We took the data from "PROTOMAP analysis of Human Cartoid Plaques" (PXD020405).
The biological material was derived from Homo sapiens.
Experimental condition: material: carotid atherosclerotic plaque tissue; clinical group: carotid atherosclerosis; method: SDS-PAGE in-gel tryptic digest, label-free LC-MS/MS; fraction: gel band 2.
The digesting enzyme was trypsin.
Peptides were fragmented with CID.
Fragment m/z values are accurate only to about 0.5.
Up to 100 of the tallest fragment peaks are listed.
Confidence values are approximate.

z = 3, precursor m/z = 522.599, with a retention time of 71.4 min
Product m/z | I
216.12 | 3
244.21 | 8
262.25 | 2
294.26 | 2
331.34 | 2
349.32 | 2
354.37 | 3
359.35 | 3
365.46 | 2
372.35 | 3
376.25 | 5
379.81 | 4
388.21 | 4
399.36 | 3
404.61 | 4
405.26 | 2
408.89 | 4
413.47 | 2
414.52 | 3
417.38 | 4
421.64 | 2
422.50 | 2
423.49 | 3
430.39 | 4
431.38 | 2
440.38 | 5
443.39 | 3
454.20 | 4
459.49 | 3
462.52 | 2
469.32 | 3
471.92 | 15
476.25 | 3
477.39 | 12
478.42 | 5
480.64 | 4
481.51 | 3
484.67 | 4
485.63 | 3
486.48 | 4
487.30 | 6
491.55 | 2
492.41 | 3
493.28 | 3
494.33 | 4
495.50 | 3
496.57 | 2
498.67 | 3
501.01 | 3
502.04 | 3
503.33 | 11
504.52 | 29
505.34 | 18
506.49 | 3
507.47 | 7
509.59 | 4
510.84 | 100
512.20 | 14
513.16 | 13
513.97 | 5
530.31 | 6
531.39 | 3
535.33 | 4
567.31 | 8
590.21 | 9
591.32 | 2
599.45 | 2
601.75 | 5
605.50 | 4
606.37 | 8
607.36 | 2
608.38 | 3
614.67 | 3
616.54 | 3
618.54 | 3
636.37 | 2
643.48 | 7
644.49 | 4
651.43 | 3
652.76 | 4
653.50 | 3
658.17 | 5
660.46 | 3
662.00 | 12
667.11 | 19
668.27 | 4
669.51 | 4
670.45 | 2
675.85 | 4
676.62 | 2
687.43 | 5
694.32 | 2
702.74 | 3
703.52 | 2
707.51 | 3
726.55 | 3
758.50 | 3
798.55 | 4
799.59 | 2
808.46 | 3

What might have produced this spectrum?
SQTVSAIATTAM[+15.9949]GSPK
Confidence: 0.99
Alternative assignments: n/a

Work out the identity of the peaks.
{"216.12": "b2", "244.21": "y2", "331.34": "y3", "471.92": "b10-H2O^2+", "503.33": "b5", "535.33": "y5", "590.21": "b12^2+", "606.37": "y6", "607.36": "y6 isotope", "662.00": "b14^2+", "667.11": "y14-H2O^2+", "687.43": "b7", "758.50": "b8", "808.46": "y8"}

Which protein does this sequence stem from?
Tenascin (TNC, P24821), residues 1699 to 1714.

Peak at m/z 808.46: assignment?
At m/z 808.46: y8, corresponding to the last 8 residues (TTAMGSPK), charge 1+.

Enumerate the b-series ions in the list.
b2, b5, b7, b8, b12 and b14.

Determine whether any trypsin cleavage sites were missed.
No missed cleavages.